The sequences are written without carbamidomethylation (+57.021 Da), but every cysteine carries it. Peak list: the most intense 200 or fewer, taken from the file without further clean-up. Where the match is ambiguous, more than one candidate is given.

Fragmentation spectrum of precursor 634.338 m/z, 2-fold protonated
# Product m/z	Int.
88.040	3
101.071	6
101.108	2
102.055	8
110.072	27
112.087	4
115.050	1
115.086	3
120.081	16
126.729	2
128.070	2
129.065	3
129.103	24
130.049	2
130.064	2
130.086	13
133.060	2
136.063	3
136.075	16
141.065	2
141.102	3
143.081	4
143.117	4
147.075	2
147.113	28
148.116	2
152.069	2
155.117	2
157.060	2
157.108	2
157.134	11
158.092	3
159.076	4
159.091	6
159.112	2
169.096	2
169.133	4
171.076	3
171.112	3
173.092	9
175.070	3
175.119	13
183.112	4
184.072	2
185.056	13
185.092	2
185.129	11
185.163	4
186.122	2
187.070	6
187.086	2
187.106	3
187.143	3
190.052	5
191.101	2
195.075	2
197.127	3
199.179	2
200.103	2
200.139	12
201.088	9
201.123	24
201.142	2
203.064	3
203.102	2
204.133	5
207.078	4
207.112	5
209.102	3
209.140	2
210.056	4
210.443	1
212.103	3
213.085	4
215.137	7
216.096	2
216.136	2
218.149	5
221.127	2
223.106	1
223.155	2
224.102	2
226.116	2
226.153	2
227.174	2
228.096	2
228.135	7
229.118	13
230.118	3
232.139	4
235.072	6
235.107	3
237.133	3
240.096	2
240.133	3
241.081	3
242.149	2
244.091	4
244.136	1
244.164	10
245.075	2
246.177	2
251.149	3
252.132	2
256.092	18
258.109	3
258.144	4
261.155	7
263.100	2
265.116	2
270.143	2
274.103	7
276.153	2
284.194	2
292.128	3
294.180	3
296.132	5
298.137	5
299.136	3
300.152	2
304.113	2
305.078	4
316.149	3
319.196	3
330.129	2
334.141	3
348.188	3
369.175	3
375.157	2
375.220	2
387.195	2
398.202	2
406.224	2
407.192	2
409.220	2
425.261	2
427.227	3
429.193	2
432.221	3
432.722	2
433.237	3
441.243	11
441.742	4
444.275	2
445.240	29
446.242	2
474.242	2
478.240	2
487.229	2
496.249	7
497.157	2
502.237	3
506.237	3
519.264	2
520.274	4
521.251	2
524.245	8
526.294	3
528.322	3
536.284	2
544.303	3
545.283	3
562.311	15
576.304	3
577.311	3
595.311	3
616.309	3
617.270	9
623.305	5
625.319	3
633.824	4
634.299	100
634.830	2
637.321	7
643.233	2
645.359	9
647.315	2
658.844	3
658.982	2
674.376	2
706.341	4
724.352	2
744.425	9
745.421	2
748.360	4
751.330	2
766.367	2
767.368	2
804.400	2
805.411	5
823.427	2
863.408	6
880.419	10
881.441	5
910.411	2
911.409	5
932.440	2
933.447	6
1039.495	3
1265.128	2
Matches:
1) DISAHVTVPSGGK [0.99]
Elemental formula: C54H90N16O19; Matched intensity: 30%; Protein: Calponin-homology (CH) domain-containing protein (fln-2, D0VWL6); Residues: 794-806
Fragment assignments:
- 147.11: y1
- 204.13: y2
- 261.16: y3
- 348.19: y4
- 445.24: y5
- 544.30: y6
- 645.36: y7
- 744.43: y8
- 441.24: y9 2+
- 520.27: y11 2+
- 229.12: b2
- 316.15: b3
- 524.25: b5
- 623.31: b6
- 724.35: b7
- 823.43: b8
- 129.10: y1-H2O
- 130.09: y1-NH3
- 186.12: y2-H2O
- 187.11: y2-NH3
- 427.23: y5-H2O
- 526.29: y6-H2O
- 298.14: b3-H2O
- 369.18: b4-H2O
- 506.24: b5-H2O
- 706.34: b7-H2O
- 805.41: b8-H2O
- 88.04: a1
- 201.12: a2
- 496.25: a5
- 625.32: prec-H2O 2+
- 296.13: SAH internal
- 299.14: PSGG internal
- 409.22: ISAH internal
- 101.11: imm(K)
- 110.07: imm(H)
- 148.12: y1 13C
- 441.74: y9 2+ 13C
- 446.24: y5 13C

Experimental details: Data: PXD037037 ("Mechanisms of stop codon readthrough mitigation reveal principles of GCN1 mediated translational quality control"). Species listed for the study: Caenorhabditis elegans and Homo sapiens. Digest: trypsin. Acquisition: HCD on Q Exactive HF.